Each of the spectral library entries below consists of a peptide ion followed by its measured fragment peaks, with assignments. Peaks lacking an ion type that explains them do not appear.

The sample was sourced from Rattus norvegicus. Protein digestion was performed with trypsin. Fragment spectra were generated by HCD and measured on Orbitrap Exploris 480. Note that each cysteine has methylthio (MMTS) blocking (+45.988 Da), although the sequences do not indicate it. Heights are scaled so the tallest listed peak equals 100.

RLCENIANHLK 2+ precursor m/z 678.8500
110.0712	85	imm(H)
129.1023	13	y1-H2O
147.1127	15	y1
228.1336	9	int NI
251.1503	9	int HL
260.1968	20	y2
397.2559	12	y3
511.2971	6	y4
535.2545	46	y9-H2O++
540.7410	11	b9-NH3++
549.2522	100	b9++
597.2795	5	b10-NH3++
605.7948	37	b10++
669.8420	20	p-H2O++
670.3356	79	p-NH3++
775.3586	11	b6
846.3940	19	b7
932.4451	5	a8
960.4391	91	b8
1069.5000	6	y9-H2O
1080.4800	8	b9-NH3
1097.4956	28	b9
Confidence: confident